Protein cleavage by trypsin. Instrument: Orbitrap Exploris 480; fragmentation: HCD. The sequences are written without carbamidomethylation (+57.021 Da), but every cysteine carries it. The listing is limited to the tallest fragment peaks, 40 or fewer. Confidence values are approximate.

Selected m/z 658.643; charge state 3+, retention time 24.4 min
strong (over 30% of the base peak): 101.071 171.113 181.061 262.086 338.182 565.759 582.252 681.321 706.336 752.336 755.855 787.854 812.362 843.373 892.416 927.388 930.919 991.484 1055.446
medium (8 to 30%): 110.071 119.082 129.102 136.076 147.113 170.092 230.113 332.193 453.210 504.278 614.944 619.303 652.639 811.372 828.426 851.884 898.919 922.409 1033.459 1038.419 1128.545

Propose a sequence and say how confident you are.
LGTQANNM[Oxidation]HVWSDATGQK (0.99)

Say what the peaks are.
* 101.071 = imm Q
* 110.071 = imm H
* 129.102 = y1-H2O
* 147.113 = y1
* 171.113 = b2
* 230.113 = int TQ
* 262.086 = int NM[Oxidation]
* 332.193 = y3
* 504.278 = y5
* 619.303 = y6
* 652.639 = precursor-H2O^3
* 706.336 = y7
* 752.336 = y13^2
* 755.855 = y14-CH4SO^2
* 787.854 = y14^2
* 843.373 = y15-NH3^2
* 851.884 = y15^2
* 892.416 = y8
* 898.919 = y17-CH4SO^2
* 922.409 = y17-NH3^2
* 930.919 = y17^2
* 991.484 = y9
* 1128.545 = y10

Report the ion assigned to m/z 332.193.
The ion observed at m/z 332.193 is y3. It represents the last 3 residues (GQK), charge 1+.

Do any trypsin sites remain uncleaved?
None.